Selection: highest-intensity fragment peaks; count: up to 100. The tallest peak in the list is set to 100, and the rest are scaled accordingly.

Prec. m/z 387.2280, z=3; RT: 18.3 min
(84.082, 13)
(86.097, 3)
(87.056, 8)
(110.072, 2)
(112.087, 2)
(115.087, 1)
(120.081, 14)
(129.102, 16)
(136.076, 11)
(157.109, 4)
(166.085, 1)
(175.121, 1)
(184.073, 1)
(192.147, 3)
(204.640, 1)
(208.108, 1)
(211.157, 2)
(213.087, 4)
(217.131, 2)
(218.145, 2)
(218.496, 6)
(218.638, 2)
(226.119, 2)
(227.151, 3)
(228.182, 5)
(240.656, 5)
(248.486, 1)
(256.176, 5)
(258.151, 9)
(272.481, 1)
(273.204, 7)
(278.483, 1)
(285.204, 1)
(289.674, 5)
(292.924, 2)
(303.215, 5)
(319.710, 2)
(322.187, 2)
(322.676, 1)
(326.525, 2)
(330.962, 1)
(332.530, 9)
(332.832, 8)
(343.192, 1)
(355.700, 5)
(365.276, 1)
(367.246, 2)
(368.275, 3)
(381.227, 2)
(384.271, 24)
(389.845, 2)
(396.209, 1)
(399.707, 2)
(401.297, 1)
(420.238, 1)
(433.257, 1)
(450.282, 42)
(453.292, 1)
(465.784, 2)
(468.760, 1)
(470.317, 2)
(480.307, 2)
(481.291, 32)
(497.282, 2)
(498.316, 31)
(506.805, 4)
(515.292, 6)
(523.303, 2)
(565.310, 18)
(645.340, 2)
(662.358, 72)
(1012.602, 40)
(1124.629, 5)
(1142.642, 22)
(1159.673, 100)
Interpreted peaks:
mz,ion
166.085,y1
322.187,y2
450.282,y3
565.310,y4
662.358,y5
256.176,b2
384.271,b3
498.316,b4
355.700,b6++
433.257,y3-NH3
217.131,y3-NH3++
645.340,y5-NH3
322.676,y5-H2O++
120.081,b2-NH3++
367.246,b3-NH3
480.307,b4-H2O
481.291,b4-NH3
240.656,b4-H2O++
289.674,b5-NH3++
228.182,a2
470.317,a4
381.227,parent-H2O+++
1159.673,parent
213.087,PD internal
285.204,KR internal
497.282,PDKR internal
84.082,imm K-NH3
87.056,imm N
112.087,imm R-NH3
First choice: RVKNPDKRF [secure]
Formula: C51H86N18O13
Error: -0.0 ppm
Matched intensity: 67%
Bonds covered: 7 of 8
Source protein: Sorting nexin-4 (SNX4, O95219)
Protein positions: 212-220
Precursor neutral mass: 1158.662 Da
Order taken from the database: R1-V2

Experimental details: The sample originates from Homo sapiens. Experimental condition: extract: MHC class I immunoprecipitated peptides. Sample preparation did not include digestion with a protease. The experiment used orbitrap as its mass spectrometer.